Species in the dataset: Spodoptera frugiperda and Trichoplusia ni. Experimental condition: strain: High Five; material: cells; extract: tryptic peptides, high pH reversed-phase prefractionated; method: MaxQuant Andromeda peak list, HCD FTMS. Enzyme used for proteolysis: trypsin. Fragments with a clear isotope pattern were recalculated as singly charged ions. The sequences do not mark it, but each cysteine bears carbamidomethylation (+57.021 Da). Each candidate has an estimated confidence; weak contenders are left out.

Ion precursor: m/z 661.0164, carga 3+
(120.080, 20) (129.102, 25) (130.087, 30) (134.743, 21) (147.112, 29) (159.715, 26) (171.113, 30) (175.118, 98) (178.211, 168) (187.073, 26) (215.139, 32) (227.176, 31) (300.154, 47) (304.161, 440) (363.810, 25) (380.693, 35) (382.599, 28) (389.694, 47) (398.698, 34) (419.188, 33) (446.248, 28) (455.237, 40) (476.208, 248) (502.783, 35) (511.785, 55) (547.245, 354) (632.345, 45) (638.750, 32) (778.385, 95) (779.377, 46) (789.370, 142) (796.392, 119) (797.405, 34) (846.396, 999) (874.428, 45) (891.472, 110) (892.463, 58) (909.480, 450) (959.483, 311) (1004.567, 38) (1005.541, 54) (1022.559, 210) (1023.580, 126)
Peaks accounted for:
- 175.118: y1 +R
- 304.161: y2 +E
- 419.188: y3 +D
- 476.208: y4 +G
- 547.245: y5 +A
- 789.370: y7 +EL
- 846.396: y8 +G
- 959.483: y9 +L
- 796.392: b7
- 398.698: b7^2+
- 909.480: b8 +L
- 455.237: b8^2+
- 1022.559: b9 +L
- 511.785: b9^2+
- 778.385: b7-18
- 389.694: b7-18^2+
- 891.472: b8-18
- 1005.541: b9-17
- 502.783: b9-18^2+
- 171.113: int LG
- 187.073: int GE
- 215.139: int LT
- 227.176: int LL
- 300.154: int LGE
Candidate peptides:
* QLTHQSTLLLGELAGDER | 0.99
Mass error: -0.1 ppm
Explained intensity: 82%
Backbone bonds with an ion: 10 of 17
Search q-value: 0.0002
Protein: Shootin-1-like (LOC113494772, A0A7E5VL72)
Observed mass: 1980.027 Da